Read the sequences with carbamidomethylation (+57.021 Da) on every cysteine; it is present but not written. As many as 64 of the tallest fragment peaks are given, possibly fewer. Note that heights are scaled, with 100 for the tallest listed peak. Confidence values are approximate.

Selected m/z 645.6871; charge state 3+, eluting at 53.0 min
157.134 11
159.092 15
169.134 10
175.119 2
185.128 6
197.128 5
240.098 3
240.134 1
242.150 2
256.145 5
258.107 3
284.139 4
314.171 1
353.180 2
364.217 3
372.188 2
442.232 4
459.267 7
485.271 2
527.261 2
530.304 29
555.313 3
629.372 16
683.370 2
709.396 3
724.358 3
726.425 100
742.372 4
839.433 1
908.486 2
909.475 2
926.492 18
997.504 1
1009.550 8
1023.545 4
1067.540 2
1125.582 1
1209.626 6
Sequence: AIEQLQKDPWPVAGNLR
Estimated confidence: 99%
PTMs: none
Elemental formula: C87H139N25O25
Calculated monoisotopic mass: 1934.0374 Da
Matched intensity: 94%
Protein match: Protein transport protein SEC23 (SMACR_04008, A0A8S8ZPE0)
Location: 247-263
Taxon: Sordaria macrospora
Explained peaks:
157.134 a2
159.092 imm. W
169.134 int. PV-CO
175.119 y1
185.128 b2
197.128 int. PV
240.098 int. EQ-H2O
242.150 int. QL
256.145 int. PW-CO
258.107 int. EQ
284.139 int. PW
314.171 b3
372.188 int. QKD
442.232 b4
459.267 y4
485.271 int. LQKD
527.261 int. KDPW
530.304 y5
555.313 b5
629.372 y6
683.370 b6
709.396 y7-NH3
726.425 y7
908.486 b8-H2O
909.475 b8-NH3
926.492 b8
1009.550 y9
1023.545 b9
1209.626 b10

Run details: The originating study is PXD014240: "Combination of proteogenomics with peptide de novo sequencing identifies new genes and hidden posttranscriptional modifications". Sample source (organism): Sordaria macrospora. Recorded for this sample: strain: R19027 (wild type); genotype: wild type; genome: PRJNA391581; material: mycelium; time: 7 days; medium: BMM liquid medium; method: trypsin digestion, pH 8. Protease: trypsin.